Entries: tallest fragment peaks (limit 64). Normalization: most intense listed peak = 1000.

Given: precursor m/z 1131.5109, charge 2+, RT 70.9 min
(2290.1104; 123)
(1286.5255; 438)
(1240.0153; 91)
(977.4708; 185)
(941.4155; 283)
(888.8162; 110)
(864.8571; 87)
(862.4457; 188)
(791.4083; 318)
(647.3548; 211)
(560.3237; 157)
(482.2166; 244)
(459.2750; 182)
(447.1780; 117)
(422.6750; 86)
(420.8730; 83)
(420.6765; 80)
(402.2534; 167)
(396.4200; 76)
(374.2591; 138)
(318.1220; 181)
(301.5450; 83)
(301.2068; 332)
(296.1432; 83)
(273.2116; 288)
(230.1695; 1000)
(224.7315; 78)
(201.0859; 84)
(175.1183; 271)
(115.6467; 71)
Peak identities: y1 (175.1183); y3 (482.2166); y8 (941.4155); y11 (1286.5255); b1 (301.2068); b2 (402.2534); b3 (459.2750); b4 (560.3237); b5 (647.3548); b7 (791.4083); b8 (862.4457); y2-NH3 (318.1220); a1 (273.2116); a2 (374.2591); AE internal (201.0859); intact tag (230.1695)
Possible identities:
1. (+229.16)-ATGTSSGANSEESTAAEFC(+57.02)R - high, 99%
PTMs: a TMT 6/10/11-plex tag on the N-terminus and carbamidomethylation on C19; Elemental formula: C87[13C]4H145N26[15N]O38S; Calculated mass: 2261.0069 Da; Precursor mass error: +0.1 ppm; Explained intensity: 77%; Cleavages seen: 11 of 19; Species: Homo sapiens; Observed mass: 2261.007 Da; Residues the ladder does not order: S6-G7, S10-E12, S13-E17, F18-C19

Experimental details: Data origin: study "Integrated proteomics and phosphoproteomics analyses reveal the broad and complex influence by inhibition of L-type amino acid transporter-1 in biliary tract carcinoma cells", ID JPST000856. The sample material stems from Homo sapiens. The proteins were cleaved with trypsin. The experiment used Q Exactive as its mass spectrometer.